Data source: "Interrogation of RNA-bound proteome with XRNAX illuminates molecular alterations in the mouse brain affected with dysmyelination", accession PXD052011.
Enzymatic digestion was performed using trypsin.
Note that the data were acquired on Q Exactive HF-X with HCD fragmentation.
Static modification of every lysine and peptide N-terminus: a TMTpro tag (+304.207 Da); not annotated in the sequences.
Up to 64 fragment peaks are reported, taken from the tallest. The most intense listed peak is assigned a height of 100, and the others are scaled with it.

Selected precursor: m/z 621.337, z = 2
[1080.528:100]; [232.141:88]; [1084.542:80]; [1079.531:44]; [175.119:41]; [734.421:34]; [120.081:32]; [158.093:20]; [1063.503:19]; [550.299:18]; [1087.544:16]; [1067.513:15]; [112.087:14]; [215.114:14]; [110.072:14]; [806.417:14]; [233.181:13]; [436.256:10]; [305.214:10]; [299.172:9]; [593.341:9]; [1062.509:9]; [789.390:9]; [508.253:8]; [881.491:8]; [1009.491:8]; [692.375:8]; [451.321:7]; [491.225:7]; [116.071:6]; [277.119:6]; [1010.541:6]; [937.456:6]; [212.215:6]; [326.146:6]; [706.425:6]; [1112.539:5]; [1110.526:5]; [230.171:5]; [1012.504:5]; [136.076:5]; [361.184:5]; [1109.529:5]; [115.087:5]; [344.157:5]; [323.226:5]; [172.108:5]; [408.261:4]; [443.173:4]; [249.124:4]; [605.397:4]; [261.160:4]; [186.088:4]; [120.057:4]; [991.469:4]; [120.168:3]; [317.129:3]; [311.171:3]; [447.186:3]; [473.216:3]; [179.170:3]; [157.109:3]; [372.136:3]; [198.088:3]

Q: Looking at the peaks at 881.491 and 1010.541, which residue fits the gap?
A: A difference of 129.050 is observed; it matches glutamate (E), residue mass 129.043.

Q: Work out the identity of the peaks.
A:
  175.119 y1 +R
  232.141 y2 +G
  361.184 y3 +E
  508.253 y4 +F
  311.171 y5^2 +L
  692.375 y6 +A
  806.417 y7 +N
  436.256 b1 +M
  550.299 b2 +N
  734.421 b4 +AL
  881.491 b5 +F
  1010.541 b6 +E
  157.109 y1-18
  158.093 y1-17
  215.114 y2-17
  344.157 y3-17
  491.225 y4-17
  789.390 y7-17
  408.261 a1
  593.341 a3
  706.425 a4
  186.088 internal NA
  249.124 internal FE-28
  261.160 internal LF
  277.119 internal FE
  299.172 internal NAL
  112.087 imm(R-17)
  120.081 imm(F)
  305.214 tag ion

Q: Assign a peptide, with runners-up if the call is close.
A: MNALFEGR
Match probability: 99%

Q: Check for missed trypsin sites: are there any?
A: Zero.

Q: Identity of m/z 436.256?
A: The annotation at m/z 436.256 is b1, which stands for the first residue (M), charge 1+.